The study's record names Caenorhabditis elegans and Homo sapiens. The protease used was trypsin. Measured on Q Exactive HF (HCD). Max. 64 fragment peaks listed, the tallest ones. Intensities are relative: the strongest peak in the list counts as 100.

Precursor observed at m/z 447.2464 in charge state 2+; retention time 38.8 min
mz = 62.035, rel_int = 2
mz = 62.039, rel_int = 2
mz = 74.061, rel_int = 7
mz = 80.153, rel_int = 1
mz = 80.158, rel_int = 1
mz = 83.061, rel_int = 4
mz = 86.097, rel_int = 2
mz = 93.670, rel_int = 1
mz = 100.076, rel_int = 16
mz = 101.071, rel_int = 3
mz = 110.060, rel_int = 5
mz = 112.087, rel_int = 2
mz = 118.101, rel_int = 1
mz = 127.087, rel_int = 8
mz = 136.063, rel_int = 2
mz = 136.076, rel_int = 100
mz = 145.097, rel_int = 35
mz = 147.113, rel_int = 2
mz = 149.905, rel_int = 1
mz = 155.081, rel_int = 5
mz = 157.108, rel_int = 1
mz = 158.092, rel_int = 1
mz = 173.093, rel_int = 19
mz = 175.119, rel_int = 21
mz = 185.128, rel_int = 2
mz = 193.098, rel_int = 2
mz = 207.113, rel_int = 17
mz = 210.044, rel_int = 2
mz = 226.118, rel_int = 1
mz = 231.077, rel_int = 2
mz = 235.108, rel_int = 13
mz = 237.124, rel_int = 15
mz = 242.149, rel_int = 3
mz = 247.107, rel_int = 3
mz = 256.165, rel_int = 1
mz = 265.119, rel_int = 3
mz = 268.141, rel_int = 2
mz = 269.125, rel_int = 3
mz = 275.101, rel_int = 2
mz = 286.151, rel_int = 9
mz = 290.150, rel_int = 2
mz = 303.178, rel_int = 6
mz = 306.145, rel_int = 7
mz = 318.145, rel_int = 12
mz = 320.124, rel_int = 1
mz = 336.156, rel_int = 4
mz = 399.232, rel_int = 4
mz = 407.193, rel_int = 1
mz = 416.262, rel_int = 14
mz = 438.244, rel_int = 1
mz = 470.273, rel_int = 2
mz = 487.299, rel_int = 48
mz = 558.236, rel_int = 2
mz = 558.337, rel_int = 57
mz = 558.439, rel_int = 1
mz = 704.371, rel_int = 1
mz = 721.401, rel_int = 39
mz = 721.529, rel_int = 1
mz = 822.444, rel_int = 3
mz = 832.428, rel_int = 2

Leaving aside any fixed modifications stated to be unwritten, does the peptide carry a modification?
Modifications to report: none.

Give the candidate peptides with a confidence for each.
ATYAALQR, probability 0.99

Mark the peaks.
| m/z | ion |
|---|---|
| 74.061 | T immonium |
| 86.097 | L/I immonium |
| 101.071 | Q immonium |
| 112.087 | R-NH3 immonium |
| 136.076 | Y immonium |
| 145.097 | a2 |
| 155.081 | b2-H2O |
| 157.108 | y1-H2O |
| 158.092 | y1-NH3 |
| 173.093 | b2 |
| 175.119 | y1 |
| 185.128 | int(AL) |
| 207.113 | int(YA-CO) |
| 235.108 | int(YA) |
| 237.124 | int(TY-CO) |
| 242.149 | int(LQ) |
| 247.107 | int(TY-H2O) |
| 256.165 | int(AAL) |
| 265.119 | int(TY) |
| 286.151 | y2-NH3 |
| 303.178 | y2 |
| 306.145 | int(YAA) |
| 318.145 | b3-H2O |
| 336.156 | b3 |
| 399.232 | y3-NH3 |
| 407.193 | b4 |
| 416.262 | y3 |
| 438.244 | p-H2O 2+ |
| 470.273 | y4-NH3 |
| 487.299 | y4 |
| 558.337 | y5 |
| 704.371 | y6-NH3 |
| 721.401 | y6 |
| 822.444 | y7 |

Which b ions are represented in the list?
b2, b3 and b4.